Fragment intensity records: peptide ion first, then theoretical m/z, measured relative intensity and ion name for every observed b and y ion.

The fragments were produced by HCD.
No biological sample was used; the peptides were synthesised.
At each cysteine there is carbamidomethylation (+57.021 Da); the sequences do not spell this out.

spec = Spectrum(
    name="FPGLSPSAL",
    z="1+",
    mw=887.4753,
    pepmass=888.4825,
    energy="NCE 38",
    m_z=np.array([132.102, 203.139, 245.128, 290.171, 302.150, 387.224, 415.234, 502.266, 741.414]),
    height=np.array([8, 14, 40, 17, 100, 98, 10, 14, 7]),
    ann=["y1", "y2", "b2", "y3", "b3", "y4", "b4", "b5", "y8"]
)

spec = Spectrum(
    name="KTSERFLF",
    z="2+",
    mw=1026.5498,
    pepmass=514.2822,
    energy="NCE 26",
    m_z=np.array([166.086, 230.150, 279.170, 375.201, 431.743, 446.225, 582.340, 711.382, 749.394, 798.414, 862.478, 899.462]),
    height=np.array([30, 18, 7, 3, 97, 3, 7, 3, 2, 52, 7, 100]),
    ann=["y1", "b2", "y2", "b6^2+", "b7^2+", "b4", "y4", "y5", "b6", "y6", "b7", "y7"]
)

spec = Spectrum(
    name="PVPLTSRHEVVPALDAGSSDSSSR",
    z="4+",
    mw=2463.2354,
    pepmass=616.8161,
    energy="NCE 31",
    m_z=np.array([175.119, 197.128, 262.151, 294.181, 319.641, 349.183, 363.157, 405.900, 407.265, 427.186, 436.215, 438.251, 461.930, 509.277, 537.967, 551.242, 558.812, 595.345, 608.346, 625.286, 638.274, 656.872, 692.391, 724.355, 725.306, 748.933, 782.328, 806.446, 841.965, 853.365, 870.476, 888.505, 968.392, 1017.548, 1116.616, 1215.684, 1249.566]),
    height=np.array([13, 44, 5, 3, 4, 11, 5, 3, 3, 2, 64, 8, 4, 14, 20, 61, 47, 14, 70, 4, 73, 13, 70, 3, 42, 10, 100, 54, 7, 25, 8, 2, 24, 3, 7, 28, 4]),
    ann=["y1", "b2", "y2", "b3", "y6^2+", "y3", "y7^2+", "b11^3+", "b4", "y9^2+", "y4", "b12^3+", "b13^3+", "b9^2+", "b15^3+", "y5", "b10^2+", "b6", "b11^2+", "y13^2+", "y6", "b12^2+", "b13^2+", "y15^2+", "y7", "b14^2+", "y8", "b15^2+", "b16^2+", "y9", "b17^2+", "b8", "y10", "b9", "b10", "b11", "y13"]
)

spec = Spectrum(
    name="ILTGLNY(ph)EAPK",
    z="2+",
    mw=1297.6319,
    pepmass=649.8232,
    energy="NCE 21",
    m_z=np.array([227.175, 244.166, 315.203, 328.223, 385.245, 444.245, 457.705, 498.329, 536.739, 593.281, 612.372, 687.275, 801.318, 914.402, 971.423, 984.444, 1055.481, 1072.471, 1185.555]),
    height=np.array([35, 11, 3, 13, 5, 2, 2, 7, 100, 20, 2, 5, 18, 6, 27, 2, 7, 56, 2]),
    ann=["b2", "y2", "y3", "b3", "b4", "y4", "y7^2+", "b5", "y9^2+", "y10^2+", "b6", "y5", "y6", "y7", "y8", "b8", "b9", "y9", "y10"]
)

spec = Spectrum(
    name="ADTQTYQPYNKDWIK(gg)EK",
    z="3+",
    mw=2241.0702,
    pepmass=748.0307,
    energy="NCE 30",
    m_z=np.array([147.113, 187.071, 276.155, 288.119, 416.178, 517.225, 518.293, 530.793, 587.814, 631.377, 669.346, 717.872, 781.902, 817.457, 863.433, 913.957, 932.484, 977.987, 1028.510, 1060.579, 1086.024, 1174.621, 1337.685, 1434.738]),
    height=np.array([6, 23, 10, 10, 4, 6, 27, 5, 6, 16, 6, 100, 5, 19, 23, 59, 19, 8, 11, 7, 4, 8, 3, 23]),
    ann=["y1", "b2", "y2", "b3", "b4", "b5", "y3", "y7^2+", "y8^2+", "y4", "y9^2+", "y10^2+", "y11^2+", "y5", "y12^2+", "y13^2+", "y6", "y14^2+", "y15^2+", "y7", "y16^2+", "y8", "y9", "y10"]
)

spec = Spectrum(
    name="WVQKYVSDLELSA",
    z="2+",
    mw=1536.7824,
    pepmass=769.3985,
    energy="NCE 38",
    m_z=np.array([177.087, 286.155, 290.171, 414.214, 503.753, 542.309, 705.372, 804.440, 891.472, 1006.499, 1119.583, 1248.626]),
    height=np.array([100, 43, 13, 32, 13, 10, 32, 18, 6, 48, 10, 13]),
    ann=["y2", "b2", "y3", "b3", "b8^2+", "b4", "b5", "b6", "b7", "b8", "b9", "b10"]
)

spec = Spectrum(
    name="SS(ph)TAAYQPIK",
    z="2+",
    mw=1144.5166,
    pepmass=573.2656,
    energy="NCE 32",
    m_z=np.array([147.113, 255.038, 260.197, 324.689, 356.085, 357.250, 395.727, 427.122, 446.250, 485.308, 648.372, 719.409, 790.446, 891.493]),
    height=np.array([29, 6, 7, 1, 1, 100, 2, 2, 1, 12, 50, 86, 74, 11]),
    ann=["y1", "b2", "y2", "y5^2+", "b3", "y3", "y7^2+", "b4", "y8^2+", "y4", "y5", "y6", "y7", "y8"]
)